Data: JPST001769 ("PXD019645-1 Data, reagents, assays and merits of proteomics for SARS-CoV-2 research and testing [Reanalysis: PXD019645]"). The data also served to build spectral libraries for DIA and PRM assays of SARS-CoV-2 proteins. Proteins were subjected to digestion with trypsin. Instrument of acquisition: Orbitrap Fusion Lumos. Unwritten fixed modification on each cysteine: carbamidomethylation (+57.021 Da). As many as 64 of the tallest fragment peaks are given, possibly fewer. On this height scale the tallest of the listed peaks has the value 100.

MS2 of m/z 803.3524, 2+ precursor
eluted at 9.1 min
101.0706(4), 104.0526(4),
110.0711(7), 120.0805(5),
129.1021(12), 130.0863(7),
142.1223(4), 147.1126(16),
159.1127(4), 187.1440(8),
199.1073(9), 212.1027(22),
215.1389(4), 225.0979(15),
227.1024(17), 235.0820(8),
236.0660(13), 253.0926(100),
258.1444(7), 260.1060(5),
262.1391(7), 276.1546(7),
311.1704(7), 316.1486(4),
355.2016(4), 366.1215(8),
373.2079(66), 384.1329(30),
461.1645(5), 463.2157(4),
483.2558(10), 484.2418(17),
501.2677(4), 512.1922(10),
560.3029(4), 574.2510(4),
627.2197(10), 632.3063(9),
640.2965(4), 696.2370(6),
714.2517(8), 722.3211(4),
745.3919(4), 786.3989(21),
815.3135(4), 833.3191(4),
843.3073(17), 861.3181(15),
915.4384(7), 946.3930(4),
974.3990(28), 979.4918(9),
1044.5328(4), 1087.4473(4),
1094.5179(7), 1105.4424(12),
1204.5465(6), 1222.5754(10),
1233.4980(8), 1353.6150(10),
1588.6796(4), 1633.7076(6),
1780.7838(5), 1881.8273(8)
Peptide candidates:
1. DHMQDSFLMQPEK 99%
Mods: none | Calculated monoisotopic mass: 1604.6963 Da | Mass error: -3.8 ppm | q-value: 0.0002 | Measured neutral mass: 1604.690 Da | Stretches of unproven order: D1-H2
Explained peaks:
immonium Q	101.0706
immonium M	104.0526
immonium H	110.0711
immonium F	120.0805
y1-H2O	129.1021
y1-NH3	130.0863
y1	147.1126
int. PE-CO	199.1073
a2	225.0979
int. PE	227.1024
b2-H2O	235.0820
b2	253.0926
y2-H2O	258.1444
int. MQ	260.1060
y2	276.1546
b3-H2O	366.1215
y3	373.2079
b3	384.1329
int. DSFL	463.2157
y4-H2O	483.2558
y4-NH3	484.2418
y4	501.2677
b4	512.1922
b5	627.2197
y5	632.3063
b6-H2O	696.2370
b6	714.2517
y6	745.3919
a7	833.3191
b7-H2O	843.3073
b7	861.3181
b8	974.3990
y8	979.4918
y9	1094.5179
b9	1105.4424
y10	1222.5754
b10	1233.4980
y11	1353.6150